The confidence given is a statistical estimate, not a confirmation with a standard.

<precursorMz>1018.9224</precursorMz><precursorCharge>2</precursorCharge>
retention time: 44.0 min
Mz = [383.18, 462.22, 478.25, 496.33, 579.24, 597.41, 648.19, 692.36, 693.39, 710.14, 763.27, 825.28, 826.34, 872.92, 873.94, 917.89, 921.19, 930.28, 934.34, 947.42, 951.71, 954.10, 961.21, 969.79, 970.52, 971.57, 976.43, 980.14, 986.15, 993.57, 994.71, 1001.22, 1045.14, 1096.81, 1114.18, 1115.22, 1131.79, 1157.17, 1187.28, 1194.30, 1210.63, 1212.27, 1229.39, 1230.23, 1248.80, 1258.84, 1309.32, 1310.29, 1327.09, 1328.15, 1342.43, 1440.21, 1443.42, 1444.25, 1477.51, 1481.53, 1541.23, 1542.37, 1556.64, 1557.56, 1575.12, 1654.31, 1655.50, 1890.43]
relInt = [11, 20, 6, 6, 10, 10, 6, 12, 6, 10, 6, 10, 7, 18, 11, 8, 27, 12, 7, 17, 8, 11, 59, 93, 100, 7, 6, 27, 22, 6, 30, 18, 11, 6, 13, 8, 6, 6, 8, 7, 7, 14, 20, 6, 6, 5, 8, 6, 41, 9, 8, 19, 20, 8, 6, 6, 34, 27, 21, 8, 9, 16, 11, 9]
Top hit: SPVVITIDS(ph)DS(ph)DGESEVK
Estimated confidence: 0.99
Other contenders: none
Modifications: phosphorylation on S9 and phosphorylation on S11; Elemental formula: C78H131N19O40P2; Calculated mass: 2035.8276 Da; Error: +1.3 ppm; Intensity explained: 51%; Bonds covered: 11 of 17; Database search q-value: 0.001; Neutral mass: 2035.830 Da
Explained peaks:
383.18 b4
462.22 y4
478.25 b5-18
496.33 b5
579.24 b6-18
597.41 b6 or y10-18^2+
648.19 y6
692.36 b7-18
693.39 b7-18 isotope
710.14 b7
763.27 y7
825.28 b8
917.89 y16-18^2+
930.28 y8
969.79 prec-98^2+
1045.14 y9
1114.18 y10-98
1115.22 y10-98 isotope
1194.30 y10-18
1212.27 y10
1229.39 y11-98
1230.23 y11-98 isotope
1327.09 y11
1328.15 y11 isotope
1342.43 y12-98
1440.21 y12
1443.42 y13-98
1444.25 y13-98 isotope
1477.51 b14-98
1541.23 y13
1542.37 y13 isotope
1575.12 b14
1654.31 y14
1890.43 b17

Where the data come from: Species: Mus musculus. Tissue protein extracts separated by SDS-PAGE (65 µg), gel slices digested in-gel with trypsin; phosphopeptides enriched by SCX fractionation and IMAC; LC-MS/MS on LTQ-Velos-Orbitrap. Sample details: run type: fraction series; material: testis; extract: phosphopeptides, SCX-IMAC enrichment; fraction: 2. The proteins had been digested by trypsin. Fragmentation = CID. Fragment tolerance: 0.5 m/z.